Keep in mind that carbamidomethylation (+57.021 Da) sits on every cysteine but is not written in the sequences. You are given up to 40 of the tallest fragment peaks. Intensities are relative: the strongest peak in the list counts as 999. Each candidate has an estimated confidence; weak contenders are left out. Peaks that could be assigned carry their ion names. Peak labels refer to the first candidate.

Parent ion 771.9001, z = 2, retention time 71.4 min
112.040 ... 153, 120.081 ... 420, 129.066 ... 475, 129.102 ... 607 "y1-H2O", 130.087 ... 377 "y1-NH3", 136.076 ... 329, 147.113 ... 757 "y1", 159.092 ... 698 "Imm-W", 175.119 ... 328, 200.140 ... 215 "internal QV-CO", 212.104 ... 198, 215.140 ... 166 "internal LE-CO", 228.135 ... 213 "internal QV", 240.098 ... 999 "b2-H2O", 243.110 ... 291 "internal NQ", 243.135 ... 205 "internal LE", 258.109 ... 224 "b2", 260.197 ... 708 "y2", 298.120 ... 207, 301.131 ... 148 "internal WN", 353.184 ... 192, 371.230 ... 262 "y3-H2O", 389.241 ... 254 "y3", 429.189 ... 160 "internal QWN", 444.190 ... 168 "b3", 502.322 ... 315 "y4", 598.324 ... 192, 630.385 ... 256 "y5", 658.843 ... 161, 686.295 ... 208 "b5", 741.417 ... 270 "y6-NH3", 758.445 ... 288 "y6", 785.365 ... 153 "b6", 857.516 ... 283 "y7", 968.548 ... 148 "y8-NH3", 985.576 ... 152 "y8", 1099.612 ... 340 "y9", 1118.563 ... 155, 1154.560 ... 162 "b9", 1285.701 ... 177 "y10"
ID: (+42.01)-SQWNQVQQLEIK
Est. probability: 0.99
Modified residues: acetylation on the N-terminus
Molecular formula: C68H107N19O22
Calculated monoisotopic mass: 1541.7838 Da
Explained intensity: 77%
Protein match: Signal transducer and activator of transcription 4 (STAT4, Q14765)
Location: 2-13
Protein's organism: Homo sapiens
Measured neutral mass: 1541.786 Da

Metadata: The biological source of the sample is Homo sapiens. Conditions of this sample: clinical group: histologically normal; time: adult; material: natural killer cells; extract: SDS-PAGE gel protein fractionation; method: gel fractionation, LTQ Orbitrap Elite; fraction: 10. Cleavage enzyme: trypsin. Precursors were fragmented using HCD.